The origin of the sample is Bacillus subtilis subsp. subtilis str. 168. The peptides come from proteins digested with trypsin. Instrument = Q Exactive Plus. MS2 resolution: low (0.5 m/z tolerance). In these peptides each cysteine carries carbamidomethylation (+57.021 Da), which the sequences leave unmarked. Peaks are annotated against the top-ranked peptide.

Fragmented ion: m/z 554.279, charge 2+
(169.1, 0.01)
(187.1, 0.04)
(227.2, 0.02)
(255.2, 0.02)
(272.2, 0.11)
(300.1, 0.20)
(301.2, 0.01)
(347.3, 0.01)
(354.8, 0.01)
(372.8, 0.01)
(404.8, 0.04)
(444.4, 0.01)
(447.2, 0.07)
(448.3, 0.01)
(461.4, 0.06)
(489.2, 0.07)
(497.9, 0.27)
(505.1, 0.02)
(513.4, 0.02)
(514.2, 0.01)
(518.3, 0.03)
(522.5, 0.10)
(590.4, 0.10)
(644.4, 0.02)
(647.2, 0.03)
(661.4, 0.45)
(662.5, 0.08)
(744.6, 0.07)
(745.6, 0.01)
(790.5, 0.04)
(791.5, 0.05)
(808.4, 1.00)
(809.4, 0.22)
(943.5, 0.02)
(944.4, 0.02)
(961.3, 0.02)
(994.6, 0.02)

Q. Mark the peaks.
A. 272.2 = a2 | 300.1 = b2 | 347.3 = y3 | 404.8 = y7(2+) | 447.2 = b3 | 448.3 = b3 iso1 | 461.4 = y4 | 497.9 = y8(2+) | 518.3 = b4 | 590.4 = y5 | 647.2 = b5 | 661.4 = y6 | 662.5 = y6 iso1 | 790.5 = y7-H2O | 791.5 = y7-NH3 | 808.4 = y7 | 809.4 = y7 iso1 | 943.5 = b8-H2O | 961.3 = b8 | 994.6 = y8

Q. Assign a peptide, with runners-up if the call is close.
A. LWM[+15.9949]AENTVK (confidence 0.99)

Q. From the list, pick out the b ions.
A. b2, b3, b4, b5 and b8.